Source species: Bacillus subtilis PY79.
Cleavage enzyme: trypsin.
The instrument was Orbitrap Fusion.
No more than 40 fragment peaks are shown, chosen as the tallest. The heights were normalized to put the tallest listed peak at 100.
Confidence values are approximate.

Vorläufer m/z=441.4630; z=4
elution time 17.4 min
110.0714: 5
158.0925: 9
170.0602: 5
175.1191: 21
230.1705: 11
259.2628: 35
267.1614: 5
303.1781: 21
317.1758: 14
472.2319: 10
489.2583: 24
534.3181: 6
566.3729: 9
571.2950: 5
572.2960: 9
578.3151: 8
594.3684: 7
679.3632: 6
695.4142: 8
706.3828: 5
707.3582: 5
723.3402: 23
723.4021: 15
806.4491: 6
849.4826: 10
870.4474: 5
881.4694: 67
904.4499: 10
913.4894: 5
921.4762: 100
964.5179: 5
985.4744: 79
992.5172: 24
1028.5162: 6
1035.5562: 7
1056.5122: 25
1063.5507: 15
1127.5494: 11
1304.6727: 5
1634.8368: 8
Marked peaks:
m/z 175.12: y(1) +R
m/z 303.18: y(3) +GA
m/z 489.26: y(4) +W
m/z 594.37: b(3) +[TMT6plex]-RAH
m/z 870.45: b(5) +EM[Oxidation]
m/z 985.47: b(6) +D
m/z 1056.51: b(7) +A
m/z 1127.55: b(8) +A
m/z 158.09: y(1)-NH3
m/z 472.23: y(4)-NH3
m/z 572.30: y(5)-CH4SO
m/z 706.38: b(4)-NH3
m/z 806.45: b(5)-CH4SO
m/z 921.48: b(6)-CH4SO
m/z 992.52: b(7)-CH4SO
m/z 1063.55: b(8)-CH4SO
m/z 566.37: a(3)
m/z 1028.52: a(7)
m/z 110.07: imm(H)
m/z 230.17: tag ion
Candidate peptides:
1. [TMT6plex]-RAHEM[Oxidation]DAAM[Oxidation]WGAR, probability 99%
PTMs: a TMT 6/10/11-plex tag on the N-terminus, oxidation on M5 and oxidation on M9; Chemical formula: C70[13C]4H116N23[15N]O22S2; Calculated mass: 1761.8242 Da; Intensity explained: 61%; Cleavages seen: 8 of 12; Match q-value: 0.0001; Source protein: Nicotinate phosphoribosyltransferase (pncB, O32090); Position in protein: 165-177; Neutral mass: 1761.823 Da